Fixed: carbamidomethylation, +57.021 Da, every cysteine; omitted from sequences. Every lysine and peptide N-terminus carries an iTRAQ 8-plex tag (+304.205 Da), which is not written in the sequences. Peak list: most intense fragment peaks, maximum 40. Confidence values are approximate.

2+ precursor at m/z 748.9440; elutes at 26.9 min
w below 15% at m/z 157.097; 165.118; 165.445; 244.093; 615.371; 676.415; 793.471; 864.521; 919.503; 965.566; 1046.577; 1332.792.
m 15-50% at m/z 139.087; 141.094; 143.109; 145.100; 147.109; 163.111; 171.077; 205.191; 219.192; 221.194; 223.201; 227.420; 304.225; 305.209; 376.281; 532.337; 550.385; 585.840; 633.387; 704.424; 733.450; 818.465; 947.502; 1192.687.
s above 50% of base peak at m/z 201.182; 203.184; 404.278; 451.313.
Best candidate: VQTANEVK
P(correct): 99%
PTMs: only the fixed ones | Molecular formula: C51[13C]14H113N17[15N]2O20 | Mass error: -5.7 ppm | Share of listed intensity explained: 36% | Order not shown by the fragments: none
Peak identities: [(376.281, "a(1)"), (404.278, "b(1)"), (451.313, "y(1)"), (532.337, "b(2)"), (550.385, "y(2)"), (615.371, "b(3)-H2O"), (633.387, "b(3)"), (704.424, "b(4)"), (793.471, "y(4)"), (818.465, "b(5)"), (864.521, "y(5)"), (947.502, "b(6)"), (965.566, "y(6)"), (1046.577, "b(7)")]

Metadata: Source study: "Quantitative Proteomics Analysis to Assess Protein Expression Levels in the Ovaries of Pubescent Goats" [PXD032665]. The analysed material came from Capra hircus. Recorded for this sample: strain: Anhui white goat; material: ovary; itraq mix: prepubertal and pubertal ovaries. Digestion was done with trypsin. Data were collected on Q Exactive HF.